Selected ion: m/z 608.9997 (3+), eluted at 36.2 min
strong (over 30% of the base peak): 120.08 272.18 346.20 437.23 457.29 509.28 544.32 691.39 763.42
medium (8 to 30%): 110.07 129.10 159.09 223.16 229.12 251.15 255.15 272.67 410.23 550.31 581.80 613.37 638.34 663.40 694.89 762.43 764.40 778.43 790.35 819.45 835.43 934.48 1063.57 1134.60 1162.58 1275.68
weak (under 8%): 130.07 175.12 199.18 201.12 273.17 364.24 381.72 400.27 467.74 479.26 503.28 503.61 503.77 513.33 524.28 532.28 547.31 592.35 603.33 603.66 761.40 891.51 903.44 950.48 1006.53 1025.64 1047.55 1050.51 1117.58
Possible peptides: {"WLHLIDLDGAFSGKPR": "99%"}
Mods: none | Chemical formula: C85H129N23O22 | Calculated mass: 1823.9683 Da | Error: +4.9 ppm | Bonds covered: 14 of 15 | From protein: 1-(5-phosphoribosyl)-5-[(5-phosphoribosylamino)methylideneamino] imidazole-4-carboxamide isomerase (hisA, A0A4P6HKC4)
Assigned peaks:
mz,ion
110.07,imm H
120.08,imm F
159.09,imm W
175.12,y1
201.12,int ID-CO
223.16,int LH-CO
229.12,int ID
251.15,int LH
255.15,y2-NH3
272.18,y2
272.67,y5 2+
346.20,y6 2+
364.24,int LHL
381.72,y7 2+
400.27,y3
410.23,y8 2+
437.23,b3
457.29,y4
467.74,y9 2+
479.26,int HLID
503.77,b8 2+
509.28,y14 3+
524.28,y10 2+
532.28,b9 2+
544.32,y5
550.31,b4
581.80,y11 2+
603.33,precursor-NH3 3+
603.66,precursor-NH3 3+ iso1
638.34,y12 2+
663.40,b5
691.39,y6
694.89,y13 2+
762.43,y7
763.42,y14 2+
778.43,b6
819.45,y8
891.51,b7
934.48,y9
1006.53,b8
1063.57,b9
1134.60,b10
1162.58,y11
1275.68,y12

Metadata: Experimental condition: material: cells; genotype: wild type; treatment: electron donor: methanol; dose: 20 mM; medium: sulfate basal medium with cobalt and vitamin B12; time: mid-exponential phase. The sample was digested using trypsin. Acquired on Orbitrap Exploris 480 with HCD.